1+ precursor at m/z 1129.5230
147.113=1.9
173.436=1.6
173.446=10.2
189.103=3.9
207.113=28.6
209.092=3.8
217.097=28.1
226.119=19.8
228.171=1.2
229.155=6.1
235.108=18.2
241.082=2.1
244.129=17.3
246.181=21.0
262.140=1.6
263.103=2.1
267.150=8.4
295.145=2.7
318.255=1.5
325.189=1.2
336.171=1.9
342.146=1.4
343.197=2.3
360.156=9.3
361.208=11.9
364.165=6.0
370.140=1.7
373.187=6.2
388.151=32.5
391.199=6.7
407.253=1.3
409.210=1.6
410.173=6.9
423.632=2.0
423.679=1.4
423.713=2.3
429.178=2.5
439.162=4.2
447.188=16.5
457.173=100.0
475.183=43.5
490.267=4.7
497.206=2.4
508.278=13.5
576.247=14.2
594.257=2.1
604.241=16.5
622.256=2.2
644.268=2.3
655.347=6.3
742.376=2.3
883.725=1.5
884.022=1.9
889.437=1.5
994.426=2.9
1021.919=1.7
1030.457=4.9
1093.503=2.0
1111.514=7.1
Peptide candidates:
1. [Gln->pyro-Glu]-QEFSFFDKV	secure
Formula: C55H72N10O16 | Monoisotopic mass: 1128.5128 Da | Mass error: +2.6 ppm | Cleavages seen: 6 of 8 | Precursor neutral mass: 1128.516 Da
Ions assigned:
147.113=1.9 "unknown"
173.436=1.6 "unknown"
173.446=10.2 "unknown"
189.103=3.9 "unknown"
207.113=28.6 "internal FS-CO"
209.092=3.8 "unknown"
217.097=28.1 "internal FS-H2O"
226.119=19.8 "unknown"
228.171=1.2 "y2-H2O"
229.155=6.1 "unknown"
235.108=18.2 "internal FS"
241.082=2.1 "b2"
244.129=17.3 "internal DK"
246.181=21.0 "y2"
262.140=1.6 "unknown"
263.103=2.1 "internal FD"
267.150=8.4 "internal FF-CO"
295.145=2.7 "internal FF"
318.255=1.5 "unknown"
325.189=1.2 "unknown"
336.171=1.9 "unknown"
342.146=1.4 "unknown"
343.197=2.3 "y3-H2O"
360.156=9.3 "a3"
361.208=11.9 "y3"
364.165=6.0 "unknown"
370.140=1.7 "unknown"
373.187=6.2 "unknown"
388.151=32.5 "b3"
391.199=6.7 "internal FDK"
407.253=1.3 "unknown"
409.210=1.6 "unknown"
410.173=6.9 "internal FFD"
423.632=2.0 "unknown"
423.679=1.4 "unknown"
423.713=2.3 "unknown"
429.178=2.5 "unknown"
439.162=4.2 "unknown"
447.188=16.5 "a4"
457.173=100.0 "b4-H2O"
475.183=43.5 "b4"
490.267=4.7 "y4-H2O"
497.206=2.4 "internal SFFD"
508.278=13.5 "y4"
576.247=14.2 "unknown"
594.257=2.1 "a5"
604.241=16.5 "b5-H2O"
622.256=2.2 "b5"
644.268=2.3 "unknown"
655.347=6.3 "y5"
742.376=2.3 "y6"
883.725=1.5 "unknown"
884.022=1.9 "unknown"
889.437=1.5 "unknown"
994.426=2.9 "b8-H2O"
1021.919=1.7 "unknown"
1030.457=4.9 "unknown"
1093.503=2.0 "unknown"
1111.514=7.1 "precursor-H2O"

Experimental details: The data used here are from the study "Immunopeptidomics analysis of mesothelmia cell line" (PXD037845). Derived from Homo sapiens. Protease treatment was omitted before the peptides were measured. Source instrument: Orbitrap Fusion.